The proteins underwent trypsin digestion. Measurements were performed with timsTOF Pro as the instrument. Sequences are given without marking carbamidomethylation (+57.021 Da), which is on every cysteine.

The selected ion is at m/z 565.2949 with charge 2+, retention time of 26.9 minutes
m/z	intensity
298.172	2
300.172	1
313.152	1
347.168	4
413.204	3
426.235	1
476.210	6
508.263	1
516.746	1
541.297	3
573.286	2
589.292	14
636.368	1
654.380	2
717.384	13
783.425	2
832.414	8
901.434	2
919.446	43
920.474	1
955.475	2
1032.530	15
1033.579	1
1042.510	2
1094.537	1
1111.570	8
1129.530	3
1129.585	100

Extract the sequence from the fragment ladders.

The precursor sits at m/z 565.2949 with charge 2+, so the neutral mass is 1128.575 Da.

y ladder, read from the C-terminal end, beginning with water plus a proton (19.018):
y 347.168: +328.150 = an unresolved gap
y 476.210: +129.042 = E
y 589.292: +113.082 = L/I
y 717.384: +128.092 = K
y 832.414: +115.030 = D
y 919.446: +87.032 = S
y 1032.530: +113.084 = L/I
Delta mass, final y ion to intact peptide (MH+): 97.05 = P

Reading from the N-terminal end, the b series starts at a proton (1.007):
b 298.172: +297.165 = an unresolved gap
b 413.204: +115.032 = D
b 541.297: +128.093 = K
b 654.380: +113.083 = L/I
b 783.425: +129.045 = E
b 955.475: +172.050 = possibly D + G
Subtract the last b ion from the whole peptide (MH+, less water): 156.10 = R

Result: PLSDKLE[172.050 Da]R, incomplete where a mass is shown. Each L may be isoleucine.

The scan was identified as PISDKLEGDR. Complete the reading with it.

GD weighs 172.048, for the gap of 172.050.
Peptide mass: 1128.578 Da (calculated).

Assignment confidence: confident
Peak labels:
  298.172 b3
  347.168 y3
  413.204 b4
  476.210 y4
  541.297 b5
  589.292 y5
  636.368 b6-H2O
  654.380 b6
  717.384 y6
  783.425 b7
  832.414 y7
  901.434 y8-H2O
  919.446 y8
  955.475 b9
  1032.530 y9
  1129.585 precursor